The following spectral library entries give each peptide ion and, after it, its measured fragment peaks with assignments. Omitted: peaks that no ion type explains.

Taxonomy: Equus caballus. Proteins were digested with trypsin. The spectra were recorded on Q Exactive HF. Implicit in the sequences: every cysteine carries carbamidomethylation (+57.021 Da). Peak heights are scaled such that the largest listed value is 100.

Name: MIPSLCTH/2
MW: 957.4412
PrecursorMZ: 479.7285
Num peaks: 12
133.0432 5 C(cam) immonium
156.0772 63 y1
217.1373 100 a2
239.1140 5 y2-H2O
245.1319 4 b2
257.1247 30 y2
280.1651 16 internal IPS-H2O
298.1763 13 internal IPS
417.1548 17 y3
530.2396 17 y4
617.2726 35 y5
714.3262 22 y6
How sure: 99%

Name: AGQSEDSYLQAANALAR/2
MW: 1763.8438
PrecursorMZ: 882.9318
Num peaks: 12
136.0757 30 Y immonium
175.1188 33 y1
186.0866 22 internal GQ
615.3561 35 y6
686.3961 46 y7
814.4517 98 y8
927.5331 100 y9
1090.5923 42 y10
1177.6235 32 y11
1292.6547 96 y12
1421.6941 33 y13
1508.7371 26 y14
How sure: 99%